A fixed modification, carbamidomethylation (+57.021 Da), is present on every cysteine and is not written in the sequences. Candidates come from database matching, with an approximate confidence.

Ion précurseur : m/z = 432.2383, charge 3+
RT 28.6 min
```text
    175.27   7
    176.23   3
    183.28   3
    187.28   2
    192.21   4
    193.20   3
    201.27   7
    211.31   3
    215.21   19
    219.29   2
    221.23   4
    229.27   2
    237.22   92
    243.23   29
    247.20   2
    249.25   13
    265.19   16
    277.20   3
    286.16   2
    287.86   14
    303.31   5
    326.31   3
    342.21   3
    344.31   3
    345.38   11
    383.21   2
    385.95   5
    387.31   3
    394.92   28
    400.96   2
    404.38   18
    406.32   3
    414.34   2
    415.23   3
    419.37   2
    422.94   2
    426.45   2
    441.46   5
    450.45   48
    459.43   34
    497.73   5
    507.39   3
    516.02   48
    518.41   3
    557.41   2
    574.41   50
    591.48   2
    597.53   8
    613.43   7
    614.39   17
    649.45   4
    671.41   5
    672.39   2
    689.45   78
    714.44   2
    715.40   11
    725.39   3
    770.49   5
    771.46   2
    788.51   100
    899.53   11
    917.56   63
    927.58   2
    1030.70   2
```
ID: TYIEVDGLTKR
Probability correct: 99%
Modifications: none
Mass error: +0.2 ppm
Share of listed intensity explained: 77%
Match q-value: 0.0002
Precursor neutral mass: 1293.693 Da
Peak annotations:
175.27 y1
237.22 a2
247.20 b2-H2O
265.19 b2
287.86 y5++
303.31 y2
345.38 y6++
387.31 y3-NH3
394.92 y7++
404.38 y3
450.45 y8-H2O++
459.43 y8++
516.02 y9++
557.41 y5-NH3
574.41 y5
597.53 y10++
671.41 y6-H2O
689.45 y6
770.49 y7-H2O
771.46 y7-H2O M+1
788.51 y7
899.53 y8-H2O
917.56 y8
1030.70 y9

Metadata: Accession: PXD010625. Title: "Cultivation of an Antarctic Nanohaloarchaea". Digest: trypsin. For these measurements the instrument was Orbitrap Fusion Lumos. Fragment tolerance: 0.5 m/z.